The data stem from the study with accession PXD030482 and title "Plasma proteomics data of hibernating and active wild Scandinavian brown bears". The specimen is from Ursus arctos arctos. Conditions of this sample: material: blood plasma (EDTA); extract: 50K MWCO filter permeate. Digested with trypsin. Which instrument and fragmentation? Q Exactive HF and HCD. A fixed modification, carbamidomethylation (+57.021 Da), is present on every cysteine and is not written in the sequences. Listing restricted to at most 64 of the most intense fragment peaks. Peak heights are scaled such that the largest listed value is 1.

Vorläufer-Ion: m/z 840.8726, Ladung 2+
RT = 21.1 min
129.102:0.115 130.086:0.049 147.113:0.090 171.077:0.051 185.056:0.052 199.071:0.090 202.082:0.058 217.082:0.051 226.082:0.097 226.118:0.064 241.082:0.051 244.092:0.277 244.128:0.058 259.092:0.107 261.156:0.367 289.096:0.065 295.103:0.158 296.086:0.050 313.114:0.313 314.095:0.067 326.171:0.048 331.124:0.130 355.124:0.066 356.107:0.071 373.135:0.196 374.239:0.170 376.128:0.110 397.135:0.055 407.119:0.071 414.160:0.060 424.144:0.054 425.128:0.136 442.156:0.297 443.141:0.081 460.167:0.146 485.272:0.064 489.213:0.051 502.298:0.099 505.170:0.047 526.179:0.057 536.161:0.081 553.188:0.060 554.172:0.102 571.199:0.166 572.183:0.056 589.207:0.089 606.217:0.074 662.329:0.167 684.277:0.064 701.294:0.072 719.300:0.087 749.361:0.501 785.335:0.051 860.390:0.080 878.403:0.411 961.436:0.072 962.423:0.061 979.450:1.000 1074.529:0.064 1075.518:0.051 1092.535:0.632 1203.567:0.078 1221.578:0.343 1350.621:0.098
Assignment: ESNEELTESCQINK
Match confidence: confident, 99%
Calculated monoisotopic mass: 1679.7308 Da; Precursor error: -0.1 ppm; Share of listed intensity explained: 84%; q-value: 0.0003; Protein match: Thiol proteinase inhibitor (KNG1, A0A384D9F9); Protein positions: 329-342; Order not fixed by the main ion series: E1-S2
Peak labels:
* 129.102 = y1-H2O
* 130.086 = y1-NH3
* 147.113 = y1
* 199.071 = b2-H2O
* 202.082 = internal SN
* 217.082 = b2
* 226.082 = internal NE-H2O
* 241.082 = internal EE-H2O
* 244.092 = internal NE
* 244.128 = y2-NH3
* 259.092 = internal EE
* 261.156 = y2
* 289.096 = internal CQ
* 313.114 = b3-H2O
* 314.095 = b3-NH3
* 331.124 = b3
* 355.124 = internal NEE-H2O
* 373.135 = internal NEE
* 374.239 = y3
* 376.128 = internal SCQ
* 442.156 = b4-H2O
* 443.141 = b4-NH3
* 460.167 = b4
* 485.272 = y4-NH3
* 489.213 = internal SCQI
* 502.298 = y4
* 505.170 = internal ESCQ
* 571.199 = b5-H2O
* 572.183 = b5-NH3
* 589.207 = b5
* 662.329 = y5
* 684.277 = b6-H2O
* 749.361 = y6
* 785.335 = b7-H2O
* 860.390 = y7-H2O
* 878.403 = y7
* 961.436 = y8-H2O
* 962.423 = y8-NH3
* 979.450 = y8
* 1074.529 = y9-H2O
* 1075.518 = y9-NH3
* 1092.535 = y9
* 1203.567 = y10-H2O
* 1221.578 = y10
* 1350.621 = y11